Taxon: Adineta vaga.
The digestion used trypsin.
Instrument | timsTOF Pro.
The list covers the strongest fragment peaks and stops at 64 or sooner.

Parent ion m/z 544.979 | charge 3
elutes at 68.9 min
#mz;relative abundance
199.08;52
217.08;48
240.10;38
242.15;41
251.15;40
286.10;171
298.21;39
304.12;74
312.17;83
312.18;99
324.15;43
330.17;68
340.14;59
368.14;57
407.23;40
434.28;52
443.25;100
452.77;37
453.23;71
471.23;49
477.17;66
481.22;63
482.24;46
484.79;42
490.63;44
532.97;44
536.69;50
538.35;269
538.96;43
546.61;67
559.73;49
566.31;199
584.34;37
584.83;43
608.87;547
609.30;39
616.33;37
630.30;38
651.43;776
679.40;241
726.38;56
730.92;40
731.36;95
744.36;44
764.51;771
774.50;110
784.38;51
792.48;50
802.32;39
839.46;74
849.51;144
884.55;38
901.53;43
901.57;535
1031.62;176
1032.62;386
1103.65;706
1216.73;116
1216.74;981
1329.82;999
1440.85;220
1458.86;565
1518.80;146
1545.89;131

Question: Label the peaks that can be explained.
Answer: 312.18 (y2+); 538.35 (y4+); 651.43 (y5+); 764.51 (y6+); 901.57 (y7+); 1032.62 (y8+); 1103.65 (y9+); 1216.73 (y10+); 608.87 (y10++); 1329.82 (y11+); 1458.86 (y12+); 1545.89 (y13+); 884.55 (y7-NH3+); 1440.85 (y12-H2O+); 286.10 (b3-H2O+); 251.15 (internal HL); 298.21 (internal LLA); 330.17 (internal SEL); 340.14 (internal AMH); 443.25 (internal SELL); 453.23 (internal LAMH)

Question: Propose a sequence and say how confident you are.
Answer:
* SSELLAMHLLLIHR, probability 99%

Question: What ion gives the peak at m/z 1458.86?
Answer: m/z 1458.86, ion y12+, the last 12 residues (ELLAMHLLLIHR), charge 1+.